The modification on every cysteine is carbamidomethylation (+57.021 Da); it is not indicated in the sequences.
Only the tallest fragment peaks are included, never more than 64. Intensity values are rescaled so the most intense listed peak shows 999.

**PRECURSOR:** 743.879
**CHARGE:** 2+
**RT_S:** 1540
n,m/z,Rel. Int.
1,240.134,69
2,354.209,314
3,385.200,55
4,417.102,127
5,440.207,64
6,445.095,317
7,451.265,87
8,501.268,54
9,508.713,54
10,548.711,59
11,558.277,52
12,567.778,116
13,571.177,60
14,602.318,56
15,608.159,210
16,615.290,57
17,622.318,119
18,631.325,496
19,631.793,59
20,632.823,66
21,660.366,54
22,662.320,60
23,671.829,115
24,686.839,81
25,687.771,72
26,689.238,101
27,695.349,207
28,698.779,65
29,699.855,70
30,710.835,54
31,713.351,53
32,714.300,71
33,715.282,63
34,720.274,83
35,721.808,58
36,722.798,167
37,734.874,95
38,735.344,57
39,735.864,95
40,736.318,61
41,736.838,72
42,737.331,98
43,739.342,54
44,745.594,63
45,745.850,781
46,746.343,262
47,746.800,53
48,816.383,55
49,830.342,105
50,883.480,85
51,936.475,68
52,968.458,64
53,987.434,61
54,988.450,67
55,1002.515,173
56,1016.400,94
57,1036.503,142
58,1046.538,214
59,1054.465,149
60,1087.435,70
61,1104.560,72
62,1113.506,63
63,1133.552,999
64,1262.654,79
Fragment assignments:
ion	m/z
b_3	354.209
b_4	451.265
y_12-18^2+	558.277
y_13-18^2+	622.318
y_13^2+	631.325
b_14-17^2+	662.320
y_14-17^2+	686.839
y_14^2+	695.349
prec-18^2+	734.874
b_10-17	936.475
y_11	1036.503
b_11	1113.506
y_12	1133.552
Sequence: PQKPSGGTSICGGLK
Certainty: 0.75

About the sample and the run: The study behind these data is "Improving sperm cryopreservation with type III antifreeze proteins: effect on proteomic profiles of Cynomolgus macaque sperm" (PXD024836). Conditions of this sample: organism: Macaca fascicularis; material: sperm. Proteins were subjected to digestion with trypsin. Acquisition was done on timsTOF Pro.